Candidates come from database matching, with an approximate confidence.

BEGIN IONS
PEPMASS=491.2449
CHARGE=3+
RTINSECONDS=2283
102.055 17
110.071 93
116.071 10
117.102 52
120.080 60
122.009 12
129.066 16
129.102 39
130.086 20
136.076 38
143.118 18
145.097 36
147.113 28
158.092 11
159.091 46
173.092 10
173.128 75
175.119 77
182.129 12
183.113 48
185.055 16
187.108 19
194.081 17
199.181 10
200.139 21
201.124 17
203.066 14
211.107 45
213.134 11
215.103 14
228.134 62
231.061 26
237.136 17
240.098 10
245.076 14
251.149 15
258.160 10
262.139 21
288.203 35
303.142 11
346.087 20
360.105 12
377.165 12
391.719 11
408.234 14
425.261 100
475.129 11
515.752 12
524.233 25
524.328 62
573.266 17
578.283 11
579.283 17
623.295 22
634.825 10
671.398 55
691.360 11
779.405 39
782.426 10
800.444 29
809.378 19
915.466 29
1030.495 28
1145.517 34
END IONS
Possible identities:
1. VQVDDDEFVHLR (prob. 0.99)
Modifications: none; Chemical formula: C64H98N18O22; Monoisotopic mass: 1470.7103 Da; Mass error: +1.7 ppm; Explained intensity: 57%; Bonds covered: 10 of 11; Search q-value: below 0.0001; Organism: Canis lupus; Observed mass: 1470.713 Da
Ions assigned: 102.055 imm. E, 110.071 imm. H, 120.080 imm. F, 158.092 y1-NH3+, 175.119 y1+, 187.108 internal VD-CO, 200.139 a2+, 203.066 internal DD-CO, 211.107 b2-NH3+, 213.134 y3++, 215.103 internal VD, 228.134 b2+, 231.061 internal DD, 237.136 internal VH, 245.076 internal DE, 251.149 internal HL, 288.203 y2+, 346.087 internal DDD, 360.105 internal DDE, 391.719 y6-H2O++, 408.234 y3-NH3+, 425.261 y3+, 475.129 internal DDDE, 515.752 y8++, 524.328 y4+, 573.266 y9++, 671.398 y5+, 782.426 y6-H2O+, 800.444 y6+, 915.466 y7+, 1030.495 y8+, 1145.517 y9+

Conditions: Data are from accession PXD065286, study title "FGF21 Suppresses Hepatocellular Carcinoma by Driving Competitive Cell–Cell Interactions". The analysed material came from Canis lupus familiaris. Sample details: strain: MDCK; material: cells; genotype: FLAG-tagged ASK1 stable expression with tetracycline-inducible Scrib shRNA; extract: biotin switch, anti-FLAG immunoprecipitation of ASK1, trypsin digest. The proteins underwent trypsin digestion. Instrument used: Q Exactive.